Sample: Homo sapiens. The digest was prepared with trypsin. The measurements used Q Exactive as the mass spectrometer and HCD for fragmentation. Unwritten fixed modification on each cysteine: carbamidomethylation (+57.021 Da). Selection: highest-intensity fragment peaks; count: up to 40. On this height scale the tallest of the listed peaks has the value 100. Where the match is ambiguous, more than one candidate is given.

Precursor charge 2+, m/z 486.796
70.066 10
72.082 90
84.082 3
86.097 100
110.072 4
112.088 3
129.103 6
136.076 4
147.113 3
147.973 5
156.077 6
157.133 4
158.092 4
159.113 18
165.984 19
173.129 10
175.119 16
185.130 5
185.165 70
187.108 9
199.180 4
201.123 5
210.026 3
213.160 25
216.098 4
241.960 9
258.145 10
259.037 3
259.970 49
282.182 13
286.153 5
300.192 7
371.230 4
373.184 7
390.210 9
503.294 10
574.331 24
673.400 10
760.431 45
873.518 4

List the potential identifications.
VISGIAREK [0.99]

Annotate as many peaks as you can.
86.097: immonium L/I
72.082: immonium V
185.165: a2
760.431: y7
213.160: b2
282.182: b3-18
258.145: y2-18
173.129: int. IS-28
673.400: y6
503.294: y4
300.192: b3
129.103: y1-18
201.123: int. IS
185.130: int. IA
286.153: int. RE
873.518: y8
157.133: int. IA-28
371.230: int. ISGI
84.082: immonium K-17
112.088: immonium R-17
147.113: y1

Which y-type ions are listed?
y1, y4, y6, y7 and y8.